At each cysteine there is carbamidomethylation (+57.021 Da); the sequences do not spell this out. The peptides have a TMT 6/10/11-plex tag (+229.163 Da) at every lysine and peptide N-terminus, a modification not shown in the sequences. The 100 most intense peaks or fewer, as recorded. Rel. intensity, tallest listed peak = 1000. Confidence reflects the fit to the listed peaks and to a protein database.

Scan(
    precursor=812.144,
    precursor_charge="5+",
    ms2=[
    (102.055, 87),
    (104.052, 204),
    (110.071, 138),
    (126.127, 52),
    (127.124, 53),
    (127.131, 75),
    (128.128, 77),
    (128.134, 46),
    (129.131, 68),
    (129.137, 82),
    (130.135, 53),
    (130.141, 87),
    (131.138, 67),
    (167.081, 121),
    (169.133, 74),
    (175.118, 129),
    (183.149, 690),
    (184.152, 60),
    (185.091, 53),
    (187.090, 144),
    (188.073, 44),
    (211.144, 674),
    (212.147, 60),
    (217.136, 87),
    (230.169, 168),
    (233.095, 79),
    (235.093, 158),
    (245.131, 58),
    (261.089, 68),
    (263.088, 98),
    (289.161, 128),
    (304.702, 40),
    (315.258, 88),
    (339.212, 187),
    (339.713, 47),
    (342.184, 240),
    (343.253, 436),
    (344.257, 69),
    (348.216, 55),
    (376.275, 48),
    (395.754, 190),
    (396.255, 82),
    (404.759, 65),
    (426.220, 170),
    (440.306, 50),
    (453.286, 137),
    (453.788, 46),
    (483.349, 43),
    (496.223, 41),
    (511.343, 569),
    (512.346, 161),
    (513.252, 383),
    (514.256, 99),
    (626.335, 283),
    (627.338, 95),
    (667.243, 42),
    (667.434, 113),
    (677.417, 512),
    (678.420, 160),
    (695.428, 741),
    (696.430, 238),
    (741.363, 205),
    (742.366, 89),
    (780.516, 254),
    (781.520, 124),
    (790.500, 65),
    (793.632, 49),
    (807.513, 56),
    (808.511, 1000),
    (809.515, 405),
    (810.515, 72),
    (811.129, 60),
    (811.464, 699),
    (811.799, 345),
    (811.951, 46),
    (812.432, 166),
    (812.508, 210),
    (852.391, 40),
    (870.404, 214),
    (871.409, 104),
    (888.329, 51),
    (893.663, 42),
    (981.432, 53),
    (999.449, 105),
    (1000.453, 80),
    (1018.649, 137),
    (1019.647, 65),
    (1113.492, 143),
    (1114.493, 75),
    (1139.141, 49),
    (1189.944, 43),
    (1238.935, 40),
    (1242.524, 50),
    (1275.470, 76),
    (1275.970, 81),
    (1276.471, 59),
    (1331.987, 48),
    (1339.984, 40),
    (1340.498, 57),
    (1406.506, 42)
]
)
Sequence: LPAPSLPLMMEGN[Deamidated]GNGHEHCS[Phospho]DCENEEDISHNR (0.55); else LPAPSLPLMMEGNGN[Deamidated]GHEHCS[Phospho]DCENEEDISHNR (0.30)
From protein: Glycylpeptide N-tetradecanoyltransferase 1 (Nmt1, Q8K1Q0)
Protein positions: 11-43
Fragment ions for the leading candidate: b6 808.511, b5 695.428, internal LP-CO 183.149, internal LP 211.144, b3 511.343, b5-H2O 677.417, b1 343.253, b6 M+1 809.515, y4 513.252, y5 626.335, a6 780.516, internal PLM 342.184, b5 M+1 696.430, y7 870.404, y6 741.363, imm. M 104.052, y3 426.220, cleaved tag 230.169, b3 M+1 512.346, b5-H2O M+1 678.420, internal MM-CO 235.093, y9 1113.492, imm. H 110.071, b8 1018.649, y1 175.118, y2 289.161, a6 M+1 781.520, internal PS-H2O 167.081, a5 667.434, y8 999.449, y7 M+1 871.409, y4 M+1 514.256, internal MM 263.088, y5 M+1 627.338, y6 M+1 742.366, a1 315.258, internal LM-CO 217.136, reporter ion 130.141, imm. E 102.055, reporter ion 129.137, y22-H3PO4 2+ M+1 1275.970, y8 M+1 1000.453, internal ME-CO 233.095, reporter ion 128.128, y22-H3PO4 2+ 1275.470, y9 M+1 1114.493, reporter ion 127.131, b6 M+2 810.515, b1 M+1 344.257, reporter ion 129.131, internal ME 261.089, reporter ion 131.138, b6-H2O 790.500, b8 M+1 1019.647, internal LP M+1 212.147, internal LP-CO M+1 184.152, y22-H3PO4 2+ M+2 1276.471, internal LM 245.131, y23-H3PO4 2+ M+1 1340.498, reporter ion 127.124, y8-H2O 981.432, internal PS 185.091, reporter ion 130.135, reporter ion 126.127, y10 1242.524, b2 440.306, reporter ion 128.134, a3 483.349, y4-NH3 496.223, y23-H3PO4 2+ 1339.984, y7-H2O 852.391

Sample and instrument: Sampled organism(s): Rattus norvegicus. Recorded for this sample: strain: INS-1E; material: cell lysate; medium: Krebs-Ringer bicarbonate HEPES buffer; extract: TiO2 phosphopeptide-enriched; multiplexed conditions: high glucose 16.7 mM and low glucose 2.5 mM at 5, 30 and 60 min. The proteins had been digested by trypsin. Instrument: LTQ Orbitrap Elite.